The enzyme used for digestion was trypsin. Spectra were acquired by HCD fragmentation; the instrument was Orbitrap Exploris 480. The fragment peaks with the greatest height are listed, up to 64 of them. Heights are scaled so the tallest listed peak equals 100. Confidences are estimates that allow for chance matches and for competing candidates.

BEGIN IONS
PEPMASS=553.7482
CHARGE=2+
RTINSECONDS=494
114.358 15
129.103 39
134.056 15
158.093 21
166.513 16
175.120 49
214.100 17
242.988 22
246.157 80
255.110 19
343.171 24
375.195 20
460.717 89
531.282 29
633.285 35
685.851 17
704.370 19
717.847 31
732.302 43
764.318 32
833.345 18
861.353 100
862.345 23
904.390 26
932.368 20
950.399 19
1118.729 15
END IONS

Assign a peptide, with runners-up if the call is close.
ADRMEEEAR
Match confidence: good, 90%

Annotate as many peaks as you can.
158.093 y1-NH3; 175.120 y1; 246.157 y2; 343.171 b3; 375.195 y3; 460.717 y7++; 633.285 y5; 732.302 b6; 764.318 y6; 833.345 a7; 861.353 b7; 904.390 a8; 932.368 b8

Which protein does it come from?
Global transcriptional regulator CodY (codY, A0A1M5BH74, Desulfofundulus australicus), residues 161 to 169 (other genes whose proteins hold it: 1).

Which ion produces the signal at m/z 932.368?
Ion: b8. m/z: 932.368. Corresponds to the first 8 residues (ADRMEEEA), charge 1+.

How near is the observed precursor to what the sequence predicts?
Referenced to the computed m/z of 553.7484, the error is -0.3 ppm.